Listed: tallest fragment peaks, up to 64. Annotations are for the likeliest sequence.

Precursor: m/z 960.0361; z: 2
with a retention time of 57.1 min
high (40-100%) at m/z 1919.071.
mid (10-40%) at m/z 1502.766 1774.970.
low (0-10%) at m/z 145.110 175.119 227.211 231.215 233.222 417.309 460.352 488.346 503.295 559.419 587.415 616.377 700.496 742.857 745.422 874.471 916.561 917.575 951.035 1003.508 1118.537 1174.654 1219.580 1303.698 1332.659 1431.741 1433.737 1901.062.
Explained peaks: [(175.12, "y1"), (503.30, "y4"), (616.38, "y5"), (745.42, "y6"), (874.47, "y7"), (1003.51, "y8"), (1118.54, "y9"), (1219.58, "y10"), (1332.66, "y11"), (1431.74, "y12"), (1502.77, "y13"), (417.31, "b1"), (488.35, "b2"), (587.42, "b3"), (700.50, "b4"), (916.56, "b6"), (1174.65, "b8"), (1303.70, "b9"), (460.35, "a2"), (559.42, "a3"), (951.04, "parent-H2O++"), (1919.07, "parent"), (145.11, "intact tag")]
Leading candidate: (itraq4)-K(itraq4)AVLTDEEELQSLR (99%)
Explained intensity: 78%; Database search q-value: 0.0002; Measured neutral mass: 1918.058 Da; Residues the ladder does not order: Q11-L13

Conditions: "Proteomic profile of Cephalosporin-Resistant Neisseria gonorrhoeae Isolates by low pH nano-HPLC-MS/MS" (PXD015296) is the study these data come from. Sampled organism(s): Neisseria gonorrhoeae. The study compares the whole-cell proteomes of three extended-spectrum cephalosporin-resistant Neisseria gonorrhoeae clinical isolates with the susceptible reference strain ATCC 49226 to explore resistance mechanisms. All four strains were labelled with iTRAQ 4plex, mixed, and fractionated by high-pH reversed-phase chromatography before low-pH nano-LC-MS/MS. Recorded for this sample: material: cells; medium: GC agar; time: 20 h growth; extract: whole-cell lysate, tryptic peptides; itraq channels: reference strain ATCC 49226 (114) and three cephalosporin-resistant clinical isolates (115, 116, 117). Protease used: trypsin. Acquisition was done on Q Exactive.